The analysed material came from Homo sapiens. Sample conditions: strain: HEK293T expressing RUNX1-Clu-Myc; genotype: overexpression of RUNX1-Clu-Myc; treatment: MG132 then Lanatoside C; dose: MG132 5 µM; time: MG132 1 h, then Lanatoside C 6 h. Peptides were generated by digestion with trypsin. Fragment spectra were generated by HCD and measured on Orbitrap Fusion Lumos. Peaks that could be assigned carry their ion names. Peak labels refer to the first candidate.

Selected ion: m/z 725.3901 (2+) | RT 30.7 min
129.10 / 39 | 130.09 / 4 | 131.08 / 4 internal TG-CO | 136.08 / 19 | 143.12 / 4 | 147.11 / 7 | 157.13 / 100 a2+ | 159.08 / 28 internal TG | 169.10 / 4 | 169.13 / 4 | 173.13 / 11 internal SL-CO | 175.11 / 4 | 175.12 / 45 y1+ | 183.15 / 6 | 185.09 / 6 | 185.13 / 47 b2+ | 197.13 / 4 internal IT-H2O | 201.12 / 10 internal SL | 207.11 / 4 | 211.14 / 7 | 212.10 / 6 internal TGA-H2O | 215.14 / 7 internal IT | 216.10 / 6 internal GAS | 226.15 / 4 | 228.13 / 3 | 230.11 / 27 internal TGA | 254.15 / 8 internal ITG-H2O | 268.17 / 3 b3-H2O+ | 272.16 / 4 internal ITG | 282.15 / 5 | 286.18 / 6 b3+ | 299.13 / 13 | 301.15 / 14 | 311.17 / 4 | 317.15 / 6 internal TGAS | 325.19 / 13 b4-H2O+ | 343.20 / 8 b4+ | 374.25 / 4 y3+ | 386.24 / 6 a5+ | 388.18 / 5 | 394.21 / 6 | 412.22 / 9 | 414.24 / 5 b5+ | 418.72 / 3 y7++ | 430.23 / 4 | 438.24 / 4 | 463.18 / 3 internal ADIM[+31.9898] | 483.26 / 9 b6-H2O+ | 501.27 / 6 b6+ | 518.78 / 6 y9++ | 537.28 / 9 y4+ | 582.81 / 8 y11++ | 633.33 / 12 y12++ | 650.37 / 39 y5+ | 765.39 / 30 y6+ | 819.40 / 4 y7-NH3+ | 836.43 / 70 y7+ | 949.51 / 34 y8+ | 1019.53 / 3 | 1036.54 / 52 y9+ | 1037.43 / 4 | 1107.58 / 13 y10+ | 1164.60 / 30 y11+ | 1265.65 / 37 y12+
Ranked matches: {"AITGASLADIM[+31.9898]AKR": "highly likely"}
Molecular formula: C60H108N18O21S
Monoisotopic mass: 1448.7657 Da
Intensity explained: 80%
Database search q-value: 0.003
From protein: Large ribosomal subunit protein eL24 (RPL24, P83731)
Protein positions: 81-94
Species: Homo sapiens
Neutral mass: 1448.766 Da